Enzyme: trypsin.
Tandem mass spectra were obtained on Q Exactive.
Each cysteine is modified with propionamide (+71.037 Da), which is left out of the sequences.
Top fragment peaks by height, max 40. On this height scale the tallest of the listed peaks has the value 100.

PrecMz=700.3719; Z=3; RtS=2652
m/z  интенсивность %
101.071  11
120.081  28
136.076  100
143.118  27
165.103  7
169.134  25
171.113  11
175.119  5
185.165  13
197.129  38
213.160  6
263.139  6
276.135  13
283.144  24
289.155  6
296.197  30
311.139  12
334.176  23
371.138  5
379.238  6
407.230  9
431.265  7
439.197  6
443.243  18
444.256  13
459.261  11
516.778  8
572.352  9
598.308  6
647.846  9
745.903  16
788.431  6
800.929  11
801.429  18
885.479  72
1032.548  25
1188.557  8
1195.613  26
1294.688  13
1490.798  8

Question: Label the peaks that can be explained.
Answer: y1 +R 175.119; y4 +PTA 444.256; y5 +K 572.352; y7 +SE 788.431; y8 +P 885.479; y8^2 443.243; y9 +F 1032.548; y9^2 516.778; y10 +Y 1195.613; y10^2 598.308; y11 +V 1294.688; y11^2 647.846; y13 +PV 1490.798; y13^2 745.903; b2 +GI 171.113; b3 +Y 334.176; y3-18^2 165.103; y14-18^2 800.929; a2 143.118; int PV-28 169.134; int PV 197.129; int VY 263.139; int FQ 276.135; int YF-28 283.144; int PVV 296.197; int YF 311.139; int YFQ 439.197; int PVVY 459.261; immonium Q 101.071; immonium F 120.081; immonium Y 136.076; y14-18^2+i 801.429

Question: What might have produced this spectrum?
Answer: GIYFQPVVYFPSEKPTAR
Confidence: secure

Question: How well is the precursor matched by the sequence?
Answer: Calculated m/z: 700.3702; error: +2.4 ppm.

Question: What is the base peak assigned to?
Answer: The ion observed at m/z 136.076 is immonium Y. It represents the immonium ion of tyrosine.

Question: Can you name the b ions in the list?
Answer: b2 and b3.